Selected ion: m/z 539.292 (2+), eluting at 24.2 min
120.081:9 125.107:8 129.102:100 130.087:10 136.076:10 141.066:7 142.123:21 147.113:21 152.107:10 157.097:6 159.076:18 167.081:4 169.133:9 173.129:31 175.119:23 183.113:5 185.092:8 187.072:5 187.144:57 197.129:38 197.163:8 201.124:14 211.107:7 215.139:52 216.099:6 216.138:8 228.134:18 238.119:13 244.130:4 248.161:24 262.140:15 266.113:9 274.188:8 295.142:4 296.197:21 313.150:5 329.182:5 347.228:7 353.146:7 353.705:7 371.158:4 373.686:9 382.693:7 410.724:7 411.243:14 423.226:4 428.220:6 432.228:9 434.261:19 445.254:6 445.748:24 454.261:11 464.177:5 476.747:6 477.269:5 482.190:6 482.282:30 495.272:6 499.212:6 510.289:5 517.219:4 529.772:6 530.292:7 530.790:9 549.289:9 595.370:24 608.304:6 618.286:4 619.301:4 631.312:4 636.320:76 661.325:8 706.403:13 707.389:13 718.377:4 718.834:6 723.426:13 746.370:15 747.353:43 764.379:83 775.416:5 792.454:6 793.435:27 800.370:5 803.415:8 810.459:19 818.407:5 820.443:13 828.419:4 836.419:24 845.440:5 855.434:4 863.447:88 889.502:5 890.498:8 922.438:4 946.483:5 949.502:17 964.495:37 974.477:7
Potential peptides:
#1 LTVQSDSVTK (confidence 99%)
Chemical formula: C45H80N12O18
Cleavages seen: 9 of 9
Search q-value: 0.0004
Order not shown by the fragments: none
What each peak is: y1 +K = 147.113 | y2 +T = 248.161 | y3 +V = 347.228 | y4 +S = 434.261 | y5 +D = 549.289 | y6 +S = 636.320 | y7 +Q = 764.379 | y7^2 = 382.693 | y8 +V = 863.447 | y8^2 = 432.228 | y9 +T = 964.495 | b2 +LT = 215.139 | y1-H2O = 129.102 | y1-NH3 = 130.087 | y7-H2O = 746.370 | y7-NH3 = 747.353 | y7-H2O^2 = 373.686 | y8-H2O = 845.440 | y8-H2O^2 = 423.226 | y9-H2O = 946.483 | b2-H2O = 197.129 | b3-H2O = 296.197 | a2 = 187.144 | prec-H2O^2 = 530.292 | internal TV-CO = 173.129 | internal TV-H2O = 183.113 | internal TV = 201.124 | internal QS = 216.099 | internal VQ = 228.134 | internal TVQ = 329.182 | prec-H2O^2 M+1 = 530.790

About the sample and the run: The sample was prepared from Dicentrarchus labrax. Recorded for this sample: material: blood serum. Digest: trypsin. Note that the instrument was Orbitrap Exploris 480.